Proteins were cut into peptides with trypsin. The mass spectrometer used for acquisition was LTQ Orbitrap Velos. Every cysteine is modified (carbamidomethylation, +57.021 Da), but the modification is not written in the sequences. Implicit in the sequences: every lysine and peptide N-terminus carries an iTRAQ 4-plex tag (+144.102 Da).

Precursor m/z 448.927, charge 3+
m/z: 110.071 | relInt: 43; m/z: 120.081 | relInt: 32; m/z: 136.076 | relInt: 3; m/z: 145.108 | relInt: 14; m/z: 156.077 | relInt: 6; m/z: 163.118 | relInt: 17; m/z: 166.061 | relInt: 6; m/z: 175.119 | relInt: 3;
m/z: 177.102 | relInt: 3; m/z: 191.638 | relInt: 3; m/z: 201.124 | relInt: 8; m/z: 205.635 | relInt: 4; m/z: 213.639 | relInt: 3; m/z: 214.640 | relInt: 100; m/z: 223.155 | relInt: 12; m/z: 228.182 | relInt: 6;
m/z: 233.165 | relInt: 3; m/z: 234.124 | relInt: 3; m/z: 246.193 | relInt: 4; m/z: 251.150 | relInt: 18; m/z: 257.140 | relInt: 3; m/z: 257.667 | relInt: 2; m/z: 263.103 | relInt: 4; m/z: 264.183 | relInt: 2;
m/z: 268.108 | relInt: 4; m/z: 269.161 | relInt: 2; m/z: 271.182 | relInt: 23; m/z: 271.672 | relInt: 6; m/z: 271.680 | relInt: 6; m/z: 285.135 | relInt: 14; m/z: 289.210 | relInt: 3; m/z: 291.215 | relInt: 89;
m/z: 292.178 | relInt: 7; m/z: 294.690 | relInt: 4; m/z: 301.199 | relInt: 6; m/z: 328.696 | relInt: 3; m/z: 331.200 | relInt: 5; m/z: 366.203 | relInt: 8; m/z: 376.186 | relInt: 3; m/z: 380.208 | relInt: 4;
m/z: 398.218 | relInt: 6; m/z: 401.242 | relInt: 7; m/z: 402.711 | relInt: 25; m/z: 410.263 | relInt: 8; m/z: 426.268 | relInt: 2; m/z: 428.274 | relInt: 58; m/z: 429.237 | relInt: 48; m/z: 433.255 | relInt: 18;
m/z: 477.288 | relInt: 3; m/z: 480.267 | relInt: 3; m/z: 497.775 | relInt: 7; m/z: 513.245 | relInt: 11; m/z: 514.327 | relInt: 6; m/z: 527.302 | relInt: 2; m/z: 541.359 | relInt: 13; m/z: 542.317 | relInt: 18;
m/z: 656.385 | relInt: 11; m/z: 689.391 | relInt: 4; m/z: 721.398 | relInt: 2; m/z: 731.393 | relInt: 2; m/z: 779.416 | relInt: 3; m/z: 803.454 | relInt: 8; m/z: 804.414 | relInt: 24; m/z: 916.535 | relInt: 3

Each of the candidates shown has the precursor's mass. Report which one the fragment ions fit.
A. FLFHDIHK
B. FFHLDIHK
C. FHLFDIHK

Result: C, FHLFDIHK.

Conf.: very strong
Interpreted peaks:
214.640: y2^2
291.215: y1
428.274: y2
429.237: b2
110.071: immonium H
120.081: immonium F
402.711: b5^2
804.414: b5
271.182: y3^2
251.150: internal-HL
542.317: b3
145.108: cleaved tag
541.359: y3
223.155: internal-HL-CO
513.245: internal-HLFD
656.385: y4
803.454: y5
410.263: y2-H2O
292.178: b1
401.242: a2
398.218: internal-HLF
514.327: a3
263.103: internal-FD
689.391: b4
916.535: y6
376.186: internal-LFD
328.696: y4^2
264.183: a1
527.302: y7^2